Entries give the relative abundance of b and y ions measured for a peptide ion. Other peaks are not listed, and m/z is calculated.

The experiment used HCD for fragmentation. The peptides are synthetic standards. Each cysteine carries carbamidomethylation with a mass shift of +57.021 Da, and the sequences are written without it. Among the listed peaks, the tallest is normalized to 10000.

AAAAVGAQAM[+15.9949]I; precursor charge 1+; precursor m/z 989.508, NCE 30
(214.119, 5000) (b3), (279.137, 6499) (y2), (285.156, 10000) (b4),
(350.174, 7998) (y3), (384.224, 7100) (b5), (441.246, 6001) (b6),
(478.233, 2700) (y4), (512.283, 5298) (b7), (640.341, 6299) (b8),
(705.360, 3601) (y7), (711.378, 5601) (b9)

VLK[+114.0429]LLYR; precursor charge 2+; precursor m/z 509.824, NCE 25
(175.119, 1801) (y1), (213.160, 2900) (b2), (338.182, 3301) (y2),
(403.748, 4800) (y5++), (451.266, 2100) (y3), (455.298, 2800) (b3),
(460.290, 5801) (y6++), (564.350, 6001) (y4), (568.382, 1100) (b4),
(681.466, 1500) (b5), (806.488, 10000) (y5), (844.529, 600) (b6),
(919.572, 1200) (y6)

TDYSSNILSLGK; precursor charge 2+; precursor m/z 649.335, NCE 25
(147.113, 400) (y1), (204.134, 2400) (y2), (217.082, 7002) (b2),
(317.218, 1100) (y3), (380.145, 1899) (b3), (404.250, 4199) (y4),
(467.177, 800) (b4), (517.334, 2900) (y5), (541.298, 3899) (y10++),
(630.419, 800) (y6), (744.461, 2200) (y7), (781.336, 400) (b7),
(831.493, 5601) (y8), (894.420, 400) (b8), (918.525, 10000) (y9),
(1081.589, 8799) (y10), (1196.616, 1100) (y11)

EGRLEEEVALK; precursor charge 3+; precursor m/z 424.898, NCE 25
(147.113, 4082) (y1), (166.121, 204) (y3++), (215.655, 1327) (y4++),
(260.197, 3774) (y2), (280.176, 102) (y5++), (331.234, 10000) (y3),
(343.172, 102) (b3), (357.674, 102) (b6++), (422.196, 204) (b7++),
(430.302, 8164) (y4), (456.257, 204) (b4), (543.811, 102) (y9++),
(559.345, 3877) (y5), (572.322, 1327) (y10++), (585.299, 408) (b5),
(688.388, 2041) (y6), (714.342, 408) (b6), (817.430, 102) (y7),
(843.384, 408) (b7), (1013.490, 102) (b9)